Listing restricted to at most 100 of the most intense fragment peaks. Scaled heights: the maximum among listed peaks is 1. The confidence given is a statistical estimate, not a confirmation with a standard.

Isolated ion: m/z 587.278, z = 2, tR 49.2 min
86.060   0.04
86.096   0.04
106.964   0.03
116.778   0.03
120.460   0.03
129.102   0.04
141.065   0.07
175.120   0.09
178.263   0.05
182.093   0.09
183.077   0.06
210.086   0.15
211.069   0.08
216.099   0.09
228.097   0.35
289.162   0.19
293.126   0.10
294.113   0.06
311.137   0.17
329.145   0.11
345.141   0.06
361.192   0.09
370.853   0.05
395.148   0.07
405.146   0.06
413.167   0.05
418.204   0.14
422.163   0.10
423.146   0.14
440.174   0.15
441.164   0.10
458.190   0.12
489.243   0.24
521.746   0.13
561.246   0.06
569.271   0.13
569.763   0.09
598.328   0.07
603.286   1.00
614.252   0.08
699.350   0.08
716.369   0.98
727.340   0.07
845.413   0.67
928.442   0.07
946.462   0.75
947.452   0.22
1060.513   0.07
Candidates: {"[Acetyl]-ANTEINAENR": 0.80, "none of these": 0.20}
Neutral mass: 1172.541 Da
Matched peaks: {"y5": 603.286, "y6": 716.369, "y8": 946.462, "y7": 845.413, "b2": 228.097, "y4": 489.243, "y2": 289.162, "b3-H2O": 311.137, "b2-H2O": 210.086, "b4-H2O": 440.174, "y3": 418.204, "y9-H2O++": 521.746, "b4": 458.190, "b3": 329.145, "b4-NH3": 441.164, "y1": 175.120, "int NT": 216.099, "y6-NH3": 699.350, "b2-NH3": 211.069, "y9": 1060.513, "y8-H2O": 928.442, "int NTE": 345.141, "immonium L/I": 86.096, "a1": 86.060}

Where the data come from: Yeast (Saccharomyces cerevisiae) strains expressing HA-tagged Tom40 or a Tom40-18 variant were compared with a pdr5-deletion strain carrying the empty p426-ADH vector, four replicates each. The design likely probes proteins associated with the mitochondrial outer membrane translocase Tom40. The sample: organism: Saccharomyces cerevisiae. The peptides result from digestion with trypsin. The experiment used HCD for fragmentation.